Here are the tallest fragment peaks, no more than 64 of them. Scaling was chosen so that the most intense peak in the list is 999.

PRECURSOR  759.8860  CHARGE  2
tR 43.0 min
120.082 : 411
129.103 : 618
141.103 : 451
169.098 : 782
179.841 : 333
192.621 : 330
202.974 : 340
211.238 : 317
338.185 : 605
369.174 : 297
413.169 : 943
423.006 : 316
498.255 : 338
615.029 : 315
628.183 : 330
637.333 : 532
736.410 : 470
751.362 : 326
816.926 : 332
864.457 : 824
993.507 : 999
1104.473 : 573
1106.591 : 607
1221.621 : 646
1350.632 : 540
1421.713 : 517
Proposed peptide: PAEDLEQVVAEYR
Reliability: high, 90%
Close rivals: none found
PTMs: none | Molecular formula: C66H103N17O24 | Error: +14.0 ppm | Share of listed intensity explained: 59% | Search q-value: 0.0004 | Neutral mass: 1517.757 Da | Order not fixed by the main ion series: V9-E11, Y12-R13
Matched peaks: a2 141.103; b2 169.098; y2 338.185; b4 413.169; y5 637.333; y6 736.410; precursor-NH3^2 751.362; y7 864.457; y8 993.507; y9 1106.591; y10 1221.621; y12 1421.713

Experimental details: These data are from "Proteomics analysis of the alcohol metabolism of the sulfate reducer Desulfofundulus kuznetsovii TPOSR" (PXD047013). The sample comes from Desulfofundulus sp. TPOSR. Conditions of this sample: strain: TPOSR (DSM 110707); genome: GCF_011393055.1; material: cells; time: mid-exponential phase. The peptides result from digestion with trypsin. The mass spectrometer used was Orbitrap Exploris 480, with HCD as the fragmentation method.